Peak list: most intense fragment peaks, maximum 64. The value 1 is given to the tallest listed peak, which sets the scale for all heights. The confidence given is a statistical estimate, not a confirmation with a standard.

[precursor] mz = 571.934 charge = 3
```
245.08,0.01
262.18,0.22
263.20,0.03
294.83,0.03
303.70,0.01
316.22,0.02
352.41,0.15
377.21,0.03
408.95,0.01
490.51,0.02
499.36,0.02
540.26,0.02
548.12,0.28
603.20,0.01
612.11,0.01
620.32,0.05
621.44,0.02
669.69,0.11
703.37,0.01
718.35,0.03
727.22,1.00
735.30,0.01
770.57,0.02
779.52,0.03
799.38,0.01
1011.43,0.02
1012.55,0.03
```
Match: (tmt)-SRDDLYDQDDSR (0.99)
Modified residues: a TMT 6/10/11-plex tag on the N-terminus
Chemical formula: C66[13C]4H109N20[15N]O29
Calculated mass: 1712.7805 Da
Intensity explained: 87%
Bonds covered: 6 of 11
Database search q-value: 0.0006
From protein: Lipolysis-stimulated lipoprotein receptor (LSR, Q86X29)
Position in protein: 530-541
Precursor neutral mass: 1712.780 Da
Residues the ladder does not order: S1-D3, L5-Y6, Q8-D9, S11-R12
Peak labels:
```
245.08,0.01 ?
262.18,0.22 y2
263.20,0.03 ?
294.83,0.03 b3(2+)
303.70,0.01 ?
316.22,0.02 ?
352.41,0.15 b4(2+)
377.21,0.03 y3
408.95,0.01 ?
490.51,0.02 b6(2+)
499.36,0.02 ?
540.26,0.02 ?
548.12,0.28 b7(2+)
603.20,0.01 ?
612.11,0.01 ?
620.32,0.05 y5
621.44,0.02 ?
669.69,0.11 b9(2+)
703.37,0.01 b4
718.35,0.03 ?
727.22,1.00 b10(2+)
735.30,0.01 y6
770.57,0.02 ?
779.52,0.03 ?
799.38,0.01 ?
1011.43,0.02 y8
1012.55,0.03 ?
```

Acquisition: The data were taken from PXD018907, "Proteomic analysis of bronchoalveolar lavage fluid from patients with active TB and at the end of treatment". Taxon: Homo sapiens. Sample conditions: material: bronchoalveolar lavage fluid supernatant; mixed groups: active TB pretreatment and end of treatment in one TMT set; extract: albumin and IgG depleted, C18 StageTip fractionated peptides; fraction: fraction 1. Peptides were produced with trypsin as the protease. These are CID spectra acquired on Orbitrap Fusion Lumos. Fragment masses are of low resolution, good to about 0.5 m/z.